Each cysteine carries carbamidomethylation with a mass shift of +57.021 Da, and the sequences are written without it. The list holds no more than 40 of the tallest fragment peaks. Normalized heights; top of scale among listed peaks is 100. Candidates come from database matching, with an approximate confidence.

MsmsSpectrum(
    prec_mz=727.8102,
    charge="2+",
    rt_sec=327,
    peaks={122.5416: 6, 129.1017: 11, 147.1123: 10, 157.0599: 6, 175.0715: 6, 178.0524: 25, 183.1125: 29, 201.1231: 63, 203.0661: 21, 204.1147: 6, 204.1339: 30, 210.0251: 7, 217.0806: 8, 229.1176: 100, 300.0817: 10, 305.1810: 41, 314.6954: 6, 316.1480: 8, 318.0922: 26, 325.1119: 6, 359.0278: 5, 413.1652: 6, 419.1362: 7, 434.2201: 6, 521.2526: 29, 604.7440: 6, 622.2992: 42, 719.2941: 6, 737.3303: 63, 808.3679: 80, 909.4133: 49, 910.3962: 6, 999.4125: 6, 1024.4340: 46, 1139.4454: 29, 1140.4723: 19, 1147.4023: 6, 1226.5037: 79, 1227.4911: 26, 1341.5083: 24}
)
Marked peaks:
y1	147.1123
y2	204.1339
y3	305.1810
y4	434.2201
y5	521.2526
y6	622.2992
y7	737.3303
y8	808.3679
y9	909.4133
y10	1024.4340
y12	1226.5037
y13	1341.5083
b2	229.1176
b3	316.1480
y1-18	129.1017
y12-18(2+)	604.7440
b4-18	413.1652
a2	201.1231
p-17(2+)	719.2941
DS-28 internal	175.0715
DS internal	203.0661
DT internal	217.0806
DSD-18 internal	300.0817
DSD internal	318.0922
SDDT internal	419.1362
Plausible peptides:
1. LDSDDTADTSETGK [0.99]
Mods: none
Molecular formula: C56H91N15O30
Calculated mass: 1453.6056 Da
Precursor error: +0.2 ppm
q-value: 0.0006
Observed mass: 1453.606 Da

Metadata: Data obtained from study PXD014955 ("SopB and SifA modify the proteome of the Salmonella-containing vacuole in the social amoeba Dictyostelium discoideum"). The study's record names Dictyostelium discoideum and Salmonella enterica subsp. enterica serovar Typhimurium str. 14028S. The sample: fraction: gel slice 1. Proteins were digested with trypsin. Instrument and fragmentation method: Q Exactive, HCD.